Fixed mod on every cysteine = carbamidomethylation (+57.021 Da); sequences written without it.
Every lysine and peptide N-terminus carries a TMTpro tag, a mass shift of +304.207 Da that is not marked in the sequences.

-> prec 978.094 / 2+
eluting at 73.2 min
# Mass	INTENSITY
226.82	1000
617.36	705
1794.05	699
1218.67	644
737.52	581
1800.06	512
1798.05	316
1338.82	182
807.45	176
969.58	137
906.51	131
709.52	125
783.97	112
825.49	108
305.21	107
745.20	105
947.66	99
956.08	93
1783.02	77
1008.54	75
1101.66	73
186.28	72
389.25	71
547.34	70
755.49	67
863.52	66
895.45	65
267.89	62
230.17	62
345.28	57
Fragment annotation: 389.25 y3, 617.36 y5, 895.45 y7, 1008.54 y8, 1218.67 y10, 737.52 b1, 947.66 b3, 1338.82 b6, 783.97 b8^2+, 825.49 b9-H2O^2+, 709.52 a1, 969.58 precursor-NH3^2+, 305.21 tag ion
Top candidate: KPIIYDVETLR, probability 99%
Mods: only the fixed ones
Cleavages seen: 5 of 10
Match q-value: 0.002
Residues the ladder does not order: P2-I3, Y5-D6, V7-E8, T9-R11

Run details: Protease for the digest: trypsin. Measurements were performed with Orbitrap Fusion Lumos as the instrument.